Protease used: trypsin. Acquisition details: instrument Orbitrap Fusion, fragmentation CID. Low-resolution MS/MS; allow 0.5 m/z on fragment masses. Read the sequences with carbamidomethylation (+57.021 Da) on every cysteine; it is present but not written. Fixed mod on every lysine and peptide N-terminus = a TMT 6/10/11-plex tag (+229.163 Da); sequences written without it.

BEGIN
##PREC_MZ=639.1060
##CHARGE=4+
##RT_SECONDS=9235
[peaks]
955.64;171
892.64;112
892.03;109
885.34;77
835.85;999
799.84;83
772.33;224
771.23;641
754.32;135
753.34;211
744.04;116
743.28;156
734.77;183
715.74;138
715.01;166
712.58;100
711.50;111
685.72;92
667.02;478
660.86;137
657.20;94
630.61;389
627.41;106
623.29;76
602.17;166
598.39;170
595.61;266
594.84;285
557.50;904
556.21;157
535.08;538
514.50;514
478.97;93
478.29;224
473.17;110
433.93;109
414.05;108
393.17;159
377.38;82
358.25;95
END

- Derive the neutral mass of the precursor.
  Using (m/z − 1.00728) × 4, the mass is 2552.395 Da.

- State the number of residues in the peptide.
  Its length is 18 residues.

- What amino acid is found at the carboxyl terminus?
  Residue: arginine (R).

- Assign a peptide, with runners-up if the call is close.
  1. AIALLDELDKELNTYAM[+15.9949]R: very strong

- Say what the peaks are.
  835.85 b11^2 | 771.23 y6 or b10^2 | 753.34 y6-H2O | 955.64 b7 | 598.39 b4 | 393.17 y3 | 556.21 y4 | 743.28 y10^2 | 711.50 b5 | 892.03 b12^2 | 657.20 y5 | 685.72 y9^2 | 799.84 y11^2